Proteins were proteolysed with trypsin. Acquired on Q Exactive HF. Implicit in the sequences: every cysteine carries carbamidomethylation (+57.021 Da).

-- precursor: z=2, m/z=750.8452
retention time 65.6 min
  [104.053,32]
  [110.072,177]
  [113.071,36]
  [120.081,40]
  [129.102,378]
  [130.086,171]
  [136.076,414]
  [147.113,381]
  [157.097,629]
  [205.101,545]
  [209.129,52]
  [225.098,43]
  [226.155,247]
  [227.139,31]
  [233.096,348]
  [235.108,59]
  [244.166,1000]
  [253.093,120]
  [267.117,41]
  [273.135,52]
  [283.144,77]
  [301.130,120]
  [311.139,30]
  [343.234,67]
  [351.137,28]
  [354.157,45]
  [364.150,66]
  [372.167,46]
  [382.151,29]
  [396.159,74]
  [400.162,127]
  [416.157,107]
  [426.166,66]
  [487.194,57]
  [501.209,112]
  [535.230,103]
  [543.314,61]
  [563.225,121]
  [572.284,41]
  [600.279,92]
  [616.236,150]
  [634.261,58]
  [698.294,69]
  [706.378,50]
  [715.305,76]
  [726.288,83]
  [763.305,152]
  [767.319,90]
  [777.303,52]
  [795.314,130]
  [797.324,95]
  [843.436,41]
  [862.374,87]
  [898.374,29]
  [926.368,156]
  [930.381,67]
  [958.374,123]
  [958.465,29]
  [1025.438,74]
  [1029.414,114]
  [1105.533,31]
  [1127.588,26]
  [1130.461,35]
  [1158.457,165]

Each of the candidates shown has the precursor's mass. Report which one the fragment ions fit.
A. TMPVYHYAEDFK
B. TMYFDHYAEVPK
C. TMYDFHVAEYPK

Answer: B (TMYFDHYAEVPK).

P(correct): 99%
What each peak is: 104.053 -> immonium M | 110.072 -> immonium H | 120.081 -> immonium F | 129.102 -> y1-H2O | 130.086 -> y1-NH3 | 136.076 -> immonium Y | 147.113 -> y1 | 205.101 -> a2 | 225.098 -> internal DH-CO | 226.155 -> y2-H2O | 227.139 -> y2-NH3 | 233.096 -> b2 | 235.108 -> internal YA | 244.166 -> y2 | 253.093 -> internal DH | 273.135 -> internal HY-CO | 283.144 -> internal YF-CO | 301.130 -> internal HY | 311.139 -> internal YF | 343.234 -> y3 | 364.150 -> internal YAE | 372.167 -> internal HYA | 396.159 -> b3 | 400.162 -> internal FDH | 416.157 -> internal DHY | 426.166 -> internal YFD | 487.194 -> internal DHYA | 501.209 -> internal HYAE | 543.314 -> y5 | 563.225 -> internal YFDH | 706.378 -> y6 | 767.319 -> a6 | 777.303 -> b6-H2O | 795.314 -> b6 | 843.436 -> y7 | 930.381 -> a7 | 958.374 -> b7 | 958.465 -> y8 | 1029.414 -> b8 | 1105.533 -> y9 | 1130.461 -> a9 | 1158.457 -> b9